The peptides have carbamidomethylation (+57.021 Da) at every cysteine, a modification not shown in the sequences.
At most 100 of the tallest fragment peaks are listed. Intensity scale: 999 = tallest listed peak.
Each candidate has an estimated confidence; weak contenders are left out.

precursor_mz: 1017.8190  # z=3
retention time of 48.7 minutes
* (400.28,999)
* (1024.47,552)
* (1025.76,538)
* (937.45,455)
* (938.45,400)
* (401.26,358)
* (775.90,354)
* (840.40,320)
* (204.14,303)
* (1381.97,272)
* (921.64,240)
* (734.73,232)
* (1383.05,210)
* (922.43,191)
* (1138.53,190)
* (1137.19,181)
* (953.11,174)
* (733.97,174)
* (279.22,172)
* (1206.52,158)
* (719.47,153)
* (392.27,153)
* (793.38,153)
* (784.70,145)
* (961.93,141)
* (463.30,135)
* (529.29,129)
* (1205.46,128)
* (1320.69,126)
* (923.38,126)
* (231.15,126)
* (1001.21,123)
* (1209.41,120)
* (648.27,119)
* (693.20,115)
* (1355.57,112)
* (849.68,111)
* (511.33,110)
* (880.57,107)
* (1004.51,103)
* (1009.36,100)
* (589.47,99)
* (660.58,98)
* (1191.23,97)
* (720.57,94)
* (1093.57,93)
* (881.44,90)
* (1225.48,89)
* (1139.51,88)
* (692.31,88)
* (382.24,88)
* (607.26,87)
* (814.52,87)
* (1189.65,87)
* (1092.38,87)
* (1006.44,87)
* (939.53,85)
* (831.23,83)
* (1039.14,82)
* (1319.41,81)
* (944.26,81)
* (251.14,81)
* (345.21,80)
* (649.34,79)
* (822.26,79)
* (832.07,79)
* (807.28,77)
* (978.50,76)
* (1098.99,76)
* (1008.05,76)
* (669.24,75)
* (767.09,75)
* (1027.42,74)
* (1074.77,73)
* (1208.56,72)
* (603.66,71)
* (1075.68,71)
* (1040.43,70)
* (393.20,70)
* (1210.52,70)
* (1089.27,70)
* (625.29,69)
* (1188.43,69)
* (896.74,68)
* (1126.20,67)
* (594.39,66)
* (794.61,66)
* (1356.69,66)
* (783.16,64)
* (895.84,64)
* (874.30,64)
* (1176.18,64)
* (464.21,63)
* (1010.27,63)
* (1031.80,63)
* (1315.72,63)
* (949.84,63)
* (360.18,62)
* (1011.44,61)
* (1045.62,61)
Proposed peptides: {"MFIAGQASGDNINFTEFAISGSTYEPVGK": "99%"}
Chemical formula: C136H203N33O45S
Calculated monoisotopic mass: 3050.4332 Da
Backbone bonds with an ion: 18 of 28
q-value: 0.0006
Protein match: Calcium-transporting ATPase (sca-1, G5EEK8)
Interpreted peaks: 204.14 is y_2 | 251.14 is a_2 | 279.22 is b_2 | 382.24 is y_4-H2O | 392.27 is b_3 | 400.28 is y_4 | 401.26 is y_4 iso1 | 463.30 is b_4 | 511.33 is y_5-H2O | 529.29 is y_5 | 648.27 is b_6 | 692.31 is y_6 | 719.47 is b_7 | 720.57 is b_7 iso1 | 733.97 is b_14²⁺ or y_14-H2O²⁺ | 793.38 is y_7 | 880.57 is y_8 | 937.45 is y_9 | 978.50 is b_10 | 1006.44 is y_10-H2O | 1024.47 is y_10 | 1092.38 is b_11 | 1205.46 is b_12 | 1208.56 is y_12 | 1355.57 is y_13 | 1356.69 is y_13 iso1

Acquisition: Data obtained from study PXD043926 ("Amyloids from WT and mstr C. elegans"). Derived from Caenorhabditis elegans. The sample: strain: N2; genotype: wild type; material: whole worms; time: young adult; extract: amyloid enrichment (water-recovered, NaCl-precipitated insoluble fraction). Proteins were digested with trypsin. Fragmentation: HCD; instrument: Orbitrap Fusion Lumos. The fragment scans are low resolution (about ±0.5 m/z).